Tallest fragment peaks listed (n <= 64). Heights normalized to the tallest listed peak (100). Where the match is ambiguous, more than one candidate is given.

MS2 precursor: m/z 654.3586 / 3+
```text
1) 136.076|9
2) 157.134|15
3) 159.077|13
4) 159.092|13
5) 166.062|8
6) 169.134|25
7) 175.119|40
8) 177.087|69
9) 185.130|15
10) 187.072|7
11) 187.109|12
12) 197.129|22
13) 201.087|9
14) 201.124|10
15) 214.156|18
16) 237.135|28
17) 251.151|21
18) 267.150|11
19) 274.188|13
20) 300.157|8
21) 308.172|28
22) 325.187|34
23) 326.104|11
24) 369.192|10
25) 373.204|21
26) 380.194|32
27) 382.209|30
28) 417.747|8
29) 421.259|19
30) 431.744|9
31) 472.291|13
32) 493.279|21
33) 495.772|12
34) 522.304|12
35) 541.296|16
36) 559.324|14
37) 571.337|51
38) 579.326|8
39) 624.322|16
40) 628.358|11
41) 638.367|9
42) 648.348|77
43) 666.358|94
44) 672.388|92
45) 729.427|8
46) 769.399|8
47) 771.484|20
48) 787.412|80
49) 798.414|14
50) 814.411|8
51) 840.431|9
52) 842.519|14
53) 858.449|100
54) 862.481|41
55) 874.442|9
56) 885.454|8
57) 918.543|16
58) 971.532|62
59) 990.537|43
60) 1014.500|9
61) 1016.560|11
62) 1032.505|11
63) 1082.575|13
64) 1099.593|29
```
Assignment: VHALTGSPVQIADTPWLR
Probability correct: 0.99
Could also be: none
Modifications: none
Calculated mass: 1960.0530 Da
Matched intensity: 66%
Cleavages seen: 14 of 17
Measured neutral mass: 1960.054 Da
Residues whose order the peaks leave open: V1-H2, P15-L17
Peak assignments:
157.134 int(AL-CO)
159.077 int(TG)
159.092 immonium W
169.134 int(PV-CO)
175.119 y1+
185.130 int(AL)
187.072 int(AD)
197.129 int(PV)
237.135 b2+
300.157 int(IAD)
308.172 b3+
325.187 int(PVQ)
373.204 b8-H2O++
382.209 b8++
421.259 b4+
431.744 b9++
495.772 b10++
522.304 b5+
541.296 y9-H2O++
571.337 y4+
579.326 b6+
638.367 a7+
666.358 b7+
672.388 y5+
769.399 y6-H2O+
787.412 y6+
840.431 y7-H2O+
858.449 y7+
862.481 b9+
971.532 y8+
990.537 b10+
1082.575 y9-NH3+
1099.593 y9+

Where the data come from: Sample species: Paracoccus denitrificans PD1222. Experimental condition: strain: PD1222; material: cells; time: mid-exponential phase; extract: SDS lysate, tryptic peptides (SP3). Proteins were digested with trypsin. Run on Q Exactive.